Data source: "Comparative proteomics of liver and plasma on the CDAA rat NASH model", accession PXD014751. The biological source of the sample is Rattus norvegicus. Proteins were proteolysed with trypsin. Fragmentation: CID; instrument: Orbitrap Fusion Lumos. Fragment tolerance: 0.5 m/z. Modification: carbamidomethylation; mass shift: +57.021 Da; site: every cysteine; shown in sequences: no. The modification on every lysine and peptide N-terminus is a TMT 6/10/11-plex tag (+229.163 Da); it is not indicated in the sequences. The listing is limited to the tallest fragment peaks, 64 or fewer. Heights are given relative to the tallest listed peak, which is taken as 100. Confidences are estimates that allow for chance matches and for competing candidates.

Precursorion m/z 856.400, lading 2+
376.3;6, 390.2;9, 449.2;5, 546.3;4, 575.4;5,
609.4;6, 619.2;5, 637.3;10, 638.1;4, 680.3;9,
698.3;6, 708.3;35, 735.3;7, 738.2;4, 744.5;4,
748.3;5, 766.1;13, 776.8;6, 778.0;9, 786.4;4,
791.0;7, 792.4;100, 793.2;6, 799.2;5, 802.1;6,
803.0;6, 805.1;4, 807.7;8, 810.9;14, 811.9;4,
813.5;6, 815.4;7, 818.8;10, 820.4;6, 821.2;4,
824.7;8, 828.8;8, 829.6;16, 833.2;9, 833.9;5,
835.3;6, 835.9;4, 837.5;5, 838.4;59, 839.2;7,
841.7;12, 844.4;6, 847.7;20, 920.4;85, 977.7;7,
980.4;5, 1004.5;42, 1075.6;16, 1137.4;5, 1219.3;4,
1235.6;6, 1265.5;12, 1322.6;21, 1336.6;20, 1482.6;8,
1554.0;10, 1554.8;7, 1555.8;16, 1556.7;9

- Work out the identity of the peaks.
  376.3 [y1]; 575.4 [y3]; 792.4 [y5]; 1004.5 [y7]; 1075.6 [y8]; 1235.6 [y9]; 1322.6 [y10]; 390.2 [b1]; 637.3 [b3]; 708.3 [b4]; 920.4 [b6]; 1137.4 [b8]; 1265.5 [b9]; 1336.6 [b10]; 619.2 [b3-H2O]; 449.2 [a2]; 680.3 [a4]; 847.7 [parent-H2O 2+]; 638.1 [b3 isotope]; 793.2 [y5 isotope]

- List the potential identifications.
  CSCAPDGCQAK, 99%

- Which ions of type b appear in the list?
  b1, b3, b4, b6, b8, b9 and b10.

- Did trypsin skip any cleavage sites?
  Missed cleavages: none.

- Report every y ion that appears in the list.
  y1, y3, y5, y7, y8, y9 and y10.